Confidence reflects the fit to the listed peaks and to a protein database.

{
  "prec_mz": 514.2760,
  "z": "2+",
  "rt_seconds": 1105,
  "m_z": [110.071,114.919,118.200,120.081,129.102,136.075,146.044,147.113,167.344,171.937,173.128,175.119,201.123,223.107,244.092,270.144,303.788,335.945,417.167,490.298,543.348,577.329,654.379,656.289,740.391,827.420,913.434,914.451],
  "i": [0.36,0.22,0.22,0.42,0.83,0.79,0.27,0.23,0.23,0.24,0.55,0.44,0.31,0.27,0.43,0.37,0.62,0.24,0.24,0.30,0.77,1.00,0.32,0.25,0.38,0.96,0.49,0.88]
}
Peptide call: LSSYSTTIR
Estimated probability: 99%
Chemical formula: C44H74N12O16
Intensity explained: 47%
Organism: Homo sapiens
Stretches of unproven order: T6-I8
Fragment assignments: 136.075 is Imm-Y; 173.128 is a2; 175.119 is y1; 201.123 is b2; 270.144 is b3-18; 490.298 is y4; 577.329 is y5; 740.391 is y6; 827.420 is y7; 914.451 is y8

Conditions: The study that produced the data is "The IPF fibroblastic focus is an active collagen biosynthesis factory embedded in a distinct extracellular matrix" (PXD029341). Sample organism: Homo sapiens. Experimental condition: material: lung tissue, laser capture microdissected; clinical group: idiopathic pulmonary fibrosis. Proteins were subjected to digestion with trypsin. Fragmentation was carried out by HCD, with Q Exactive HF as the instrument.